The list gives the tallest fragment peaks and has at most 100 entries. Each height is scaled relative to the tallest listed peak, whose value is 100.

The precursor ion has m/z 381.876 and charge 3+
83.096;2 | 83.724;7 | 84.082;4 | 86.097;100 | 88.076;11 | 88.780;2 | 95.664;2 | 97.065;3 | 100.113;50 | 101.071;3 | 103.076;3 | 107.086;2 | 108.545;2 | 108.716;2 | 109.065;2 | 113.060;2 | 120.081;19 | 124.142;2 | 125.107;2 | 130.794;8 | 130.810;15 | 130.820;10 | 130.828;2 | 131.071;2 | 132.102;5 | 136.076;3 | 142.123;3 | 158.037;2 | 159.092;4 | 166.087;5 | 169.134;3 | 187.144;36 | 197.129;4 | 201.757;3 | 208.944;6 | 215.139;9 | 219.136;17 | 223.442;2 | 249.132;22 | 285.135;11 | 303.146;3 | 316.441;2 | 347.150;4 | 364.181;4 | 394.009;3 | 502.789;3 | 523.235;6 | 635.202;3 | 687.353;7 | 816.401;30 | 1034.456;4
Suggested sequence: LTLEERVHF
Estimated confidence: secure
Mods: none; Elemental formula: C52H82N14O15; Calculated monoisotopic mass: 1142.6084 Da; Explained intensity: 48%; Bond coverage: 5 of 8; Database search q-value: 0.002; Protein match: Septin-9 (SEPTIN9, Q9UHD8); Precursor neutral mass: 1142.606 Da
Annotation: 86.097: imm(L/I), 187.144: a(2), 816.401: y(6), 120.081: imm(F), 285.135: y(2)-H2O, 215.139: b(2), 687.353: y(5), 166.087: y(1), 197.129: b(2)-H2O, 303.146: y(2)

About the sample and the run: Organism(s): Homo sapiens. Conditions of this sample: material: leukemic blasts; clinical group: acute myeloid leukemia; extract: MHC class I peptides. A protease was not used on the sample before the peptides were measured. The instrument used was Q Exactive HF.